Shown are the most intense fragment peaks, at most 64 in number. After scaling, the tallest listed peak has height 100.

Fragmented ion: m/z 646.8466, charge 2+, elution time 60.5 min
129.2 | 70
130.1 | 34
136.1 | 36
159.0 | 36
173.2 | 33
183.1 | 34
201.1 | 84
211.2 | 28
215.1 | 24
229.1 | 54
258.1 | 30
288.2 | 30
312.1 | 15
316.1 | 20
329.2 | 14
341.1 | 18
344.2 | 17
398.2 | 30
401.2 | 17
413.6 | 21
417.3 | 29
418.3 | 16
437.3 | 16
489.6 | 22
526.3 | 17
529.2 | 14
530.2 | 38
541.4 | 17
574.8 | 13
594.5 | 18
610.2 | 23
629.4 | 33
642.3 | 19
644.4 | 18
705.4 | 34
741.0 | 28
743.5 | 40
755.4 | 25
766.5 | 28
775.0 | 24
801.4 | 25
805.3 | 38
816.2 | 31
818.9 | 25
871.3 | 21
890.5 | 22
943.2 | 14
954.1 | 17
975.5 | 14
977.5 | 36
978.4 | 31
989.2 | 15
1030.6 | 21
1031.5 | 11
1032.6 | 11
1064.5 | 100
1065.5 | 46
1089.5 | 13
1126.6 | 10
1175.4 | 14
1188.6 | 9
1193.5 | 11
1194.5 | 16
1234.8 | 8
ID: VESSFNVLEIR (99%)
Explained intensity: 34%
Backbone bonds with an ion: 8 of 10
Source protein: Capping protein, Arp2/3 and myosin-I linker protein 3 (Carmil3, Q3UFQ8)
Protein's organism: Mus musculus
Observed mass: 1291.679 Da
Order not fixed by the main ion series: E9-R11
Identified fragments: 201.1 = a2, 211.2 = b2-H2O, 229.1 = b2, 288.2 = y2 or a3, 316.1 = b3, 417.3 = y3, 530.2 = y4, 629.4 = y5, 743.5 = y6, 890.5 = y7, 977.5 = y8, 1064.5 = y9, 1065.5 = y9 isotope, 1193.5 = y10

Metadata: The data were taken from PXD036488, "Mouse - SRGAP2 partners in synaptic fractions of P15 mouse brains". This one is from Mus musculus. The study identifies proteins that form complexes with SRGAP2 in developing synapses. Digestion: trypsin. Setup: Orbitrap Fusion, HCD. Fragment tolerance: 0.5 m/z.